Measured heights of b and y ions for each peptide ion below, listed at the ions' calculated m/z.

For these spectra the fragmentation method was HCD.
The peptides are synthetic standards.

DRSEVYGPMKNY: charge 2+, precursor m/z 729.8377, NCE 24
182.081 3 y1
272.135 4 b2
296.124 19 y2
404.185 3 b7++
424.219 26 y3
452.712 11 b8++
488.210 10 b4
518.232 3 b9++
582.279 12 b10++
587.278 29 b5
639.301 100 b11++
652.312 10 y5
672.324 42 y11++
709.334 21 y6
750.342 45 b6
807.363 43 b7
872.397 12 y7
904.416 3 b8
971.466 3 y8
1035.456 80 b9
1163.551 33 b10

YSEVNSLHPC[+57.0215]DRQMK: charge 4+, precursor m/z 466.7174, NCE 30
136.075 100 imm(Y)
147.113 10 y1
251.103 7 b2
467.715 18 y7++
536.245 14 y8++
562.313 2 y4
592.787 5 y9++
636.303 12 y10++
693.324 35 y11++
742.858 31 y12++
837.371 2 y6
934.423 26 y7
1071.482 4 y8

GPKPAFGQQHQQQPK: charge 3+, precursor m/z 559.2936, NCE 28
147.113 1 y1
155.081 15 b2
244.166 14 y2
283.176 12 b3
372.224 2 y3
380.229 1 b4
383.204 4 y6++
392.211 3 b8++
447.233 1 y7++
451.266 2 b5
456.240 1 b9++
500.283 3 y4
511.262 1 y8++
524.770 3 b10++
539.773 3 y9++
588.799 2 b11++
598.335 2 b6
613.307 7 y10++
628.341 5 y5
648.826 5 y11++
652.828 4 b12++
655.356 1 b7
697.352 100 y12++
716.858 14 b13++
761.400 10 y13++
765.384 7 b14++
765.400 7 y6
783.415 3 b8
893.459 3 y7
911.473 3 b9
1078.539 2 y9
1225.607 1 y10

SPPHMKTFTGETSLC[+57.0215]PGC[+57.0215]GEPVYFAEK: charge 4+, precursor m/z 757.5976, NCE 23
147.113 1 y1
185.092 1 b2
347.193 1 y3
427.226 5 y7++
494.261 1 y4
600.274 1 y10++
607.287 1 b11++
610.283 1 b17+++
657.324 1 y5
677.311 7 y12++
701.327 3 b13++
757.869 100 b14++
837.884 11 b15++
853.445 10 y7
914.921 2 b17++
982.488 1 y8
1023.448 3 b19++
1039.510 3 y9
1087.969 1 b20++
1199.540 1 y10
1353.614 1 y12